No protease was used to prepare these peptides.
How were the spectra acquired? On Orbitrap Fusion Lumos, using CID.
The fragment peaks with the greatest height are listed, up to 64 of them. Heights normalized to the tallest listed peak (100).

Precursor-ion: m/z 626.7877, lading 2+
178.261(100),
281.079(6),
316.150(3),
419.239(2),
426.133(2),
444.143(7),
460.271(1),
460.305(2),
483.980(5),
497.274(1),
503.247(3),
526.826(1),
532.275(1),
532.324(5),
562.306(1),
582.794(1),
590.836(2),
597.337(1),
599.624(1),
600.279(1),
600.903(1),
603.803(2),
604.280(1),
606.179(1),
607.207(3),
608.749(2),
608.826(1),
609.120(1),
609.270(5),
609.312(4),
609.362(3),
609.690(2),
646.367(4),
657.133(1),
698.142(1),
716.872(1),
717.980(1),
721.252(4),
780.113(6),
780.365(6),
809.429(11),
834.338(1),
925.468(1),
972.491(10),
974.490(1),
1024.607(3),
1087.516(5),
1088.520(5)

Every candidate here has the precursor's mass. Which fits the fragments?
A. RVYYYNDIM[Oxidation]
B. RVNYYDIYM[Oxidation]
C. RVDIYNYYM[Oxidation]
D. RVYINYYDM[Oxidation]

Candidate D, RVYINYYDM[Oxidation]. How many b and y ions does each candidate match? 3 for A, 1 for B, 1 for C and 11 for D.

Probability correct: 0.99
What each peak is: 281.079 -> y2, 419.239 -> b3, 426.133 -> y3-H2O, 444.143 -> y3, 532.324 -> b4, 607.207 -> y4, 646.367 -> b5, 721.252 -> y5, 809.429 -> b6, 834.338 -> y6, 972.491 -> b7, 1087.516 -> b8, 1088.520 -> b8 13C